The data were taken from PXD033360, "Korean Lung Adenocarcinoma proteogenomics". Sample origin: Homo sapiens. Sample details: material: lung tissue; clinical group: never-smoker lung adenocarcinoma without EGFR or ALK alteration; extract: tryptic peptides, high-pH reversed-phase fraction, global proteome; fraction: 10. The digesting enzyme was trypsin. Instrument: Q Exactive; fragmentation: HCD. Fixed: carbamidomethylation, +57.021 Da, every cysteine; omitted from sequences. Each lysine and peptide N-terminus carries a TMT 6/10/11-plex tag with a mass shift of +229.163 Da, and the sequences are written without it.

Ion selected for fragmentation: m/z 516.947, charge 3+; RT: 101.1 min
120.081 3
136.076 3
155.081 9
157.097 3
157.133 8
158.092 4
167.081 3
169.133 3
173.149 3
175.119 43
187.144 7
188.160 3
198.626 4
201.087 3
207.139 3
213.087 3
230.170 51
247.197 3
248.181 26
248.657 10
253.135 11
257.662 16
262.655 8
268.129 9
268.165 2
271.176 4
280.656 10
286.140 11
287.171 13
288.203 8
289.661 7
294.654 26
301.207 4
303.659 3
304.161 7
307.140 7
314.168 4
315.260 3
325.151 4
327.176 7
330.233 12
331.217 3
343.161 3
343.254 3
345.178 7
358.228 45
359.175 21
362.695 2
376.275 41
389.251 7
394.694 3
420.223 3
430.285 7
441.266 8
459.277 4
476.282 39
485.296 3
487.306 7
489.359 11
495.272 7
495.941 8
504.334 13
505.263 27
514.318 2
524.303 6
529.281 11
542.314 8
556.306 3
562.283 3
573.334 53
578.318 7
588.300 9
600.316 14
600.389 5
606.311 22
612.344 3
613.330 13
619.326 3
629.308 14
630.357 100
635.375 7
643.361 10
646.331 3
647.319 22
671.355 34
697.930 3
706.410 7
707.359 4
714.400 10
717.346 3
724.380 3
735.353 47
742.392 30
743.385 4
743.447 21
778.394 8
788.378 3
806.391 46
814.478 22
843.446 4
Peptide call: QM[Oxidation]TEAIGPSTIR (confidence 99%)
Formula: C62[13C]4H114N17[15N]O22S
Calculated mass: 1547.8180 Da
Share of listed intensity explained: 61%
Cleavages seen: 11 of 11
Order taken from the database: none
Annotation: {"y1": 175.119, "y2": 288.203, "y3": 389.251, "y4": 476.282, "y5": 573.334, "y5²⁺": 287.171, "y6": 630.357, "y7": 743.447, "y8": 814.478, "b1": 358.228, "b2": 505.263, "b3": 606.311, "b4": 735.353, "b5": 806.391, "y1-NH3": 158.092, "y2-NH3": 271.176, "y5-NH3": 556.306, "y6-H2O": 612.344, "y6-NH3": 613.330, "b2-CH4SO": 441.266, "b3-CH4SO": 542.314, "b3-H2O": 588.300, "b4-CH4SO": 671.355, "b4-H2O": 717.346, "b5-CH4SO": 742.392, "b5-H2O": 788.378, "a1": 330.233, "a3": 578.318, "a4": 707.359, "a5": 778.394, "internal GP": 155.081, "internal EA": 201.087, "internal PST-H2O": 268.129, "internal IGP": 268.165, "internal PST": 286.140, "internal EAI": 314.168, "internal GPST": 343.161, "tag ion": 230.170}